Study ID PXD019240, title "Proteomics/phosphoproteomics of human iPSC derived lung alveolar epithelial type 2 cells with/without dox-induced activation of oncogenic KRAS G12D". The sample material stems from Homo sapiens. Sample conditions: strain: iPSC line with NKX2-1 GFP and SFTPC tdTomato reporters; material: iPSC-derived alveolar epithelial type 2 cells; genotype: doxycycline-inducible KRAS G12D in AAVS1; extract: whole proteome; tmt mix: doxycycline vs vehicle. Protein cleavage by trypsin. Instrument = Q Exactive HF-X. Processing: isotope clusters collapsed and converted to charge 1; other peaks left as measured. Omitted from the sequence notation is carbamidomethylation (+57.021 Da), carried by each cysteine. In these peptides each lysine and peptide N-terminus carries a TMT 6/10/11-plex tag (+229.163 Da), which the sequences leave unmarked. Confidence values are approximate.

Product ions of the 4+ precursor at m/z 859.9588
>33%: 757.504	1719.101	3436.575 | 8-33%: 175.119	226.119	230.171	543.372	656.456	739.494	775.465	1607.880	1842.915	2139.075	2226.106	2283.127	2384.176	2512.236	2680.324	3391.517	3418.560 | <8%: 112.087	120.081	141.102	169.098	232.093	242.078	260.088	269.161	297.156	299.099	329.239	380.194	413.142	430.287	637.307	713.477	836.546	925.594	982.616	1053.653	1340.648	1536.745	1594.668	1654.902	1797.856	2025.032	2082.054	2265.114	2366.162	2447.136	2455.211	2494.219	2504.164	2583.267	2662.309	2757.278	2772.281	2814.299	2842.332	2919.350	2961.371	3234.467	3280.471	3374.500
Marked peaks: y1 +R at 175.119 | y4 +KQD at 775.465 | y10 at 1607.880 | y15 at 2025.032 | y16 +G at 2082.054 | y17 +G at 2139.075 | y18 +S at 2226.106 | y19 +G at 2283.127 | y20 +T at 2384.176 | y21 +A at 2455.211 | y22 +G at 2512.236 | y23 +A at 2583.267 | y24 +P at 2680.324 | b1 +V at 329.239 | b2 +T at 430.287 | b3 +L at 543.372 | b4 +L at 656.456 | b5 +T at 757.504 | b7 +PA at 925.594 | b8 +G at 982.616 | b9 +A at 1053.653 | y19-H2O at 2265.114 | y20-H2O at 2366.162 | y22-H2O at 2494.219 | b5-H2O at 739.494 | b6-H2O at 836.546 | int PA-CO at 141.102 | int PA at 169.098 | int PAG at 226.119 | int SGD-H2O at 242.078 | int SGD at 260.088 | int PAGA at 297.156 | immonium R-NH3 at 112.087 | whole tag at 230.171
Candidate sequences:
#1 VTLLTPAGATGSGGGTSGDSSKGEDKQDR - 99%
Mods: only the fixed ones
Chemical formula: C134[13C]12H245N38[15N]3O53
Share of listed intensity explained: 52%
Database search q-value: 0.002
Protein match: Regulator of nonsense transcripts 3B (UPF3B, Q9BZI7)
Residues: 14-42
Organism: Homo sapiens
Observed mass: 3435.806 Da
Residues the ladder does not order: G15-D19, S20-D25, K26-D28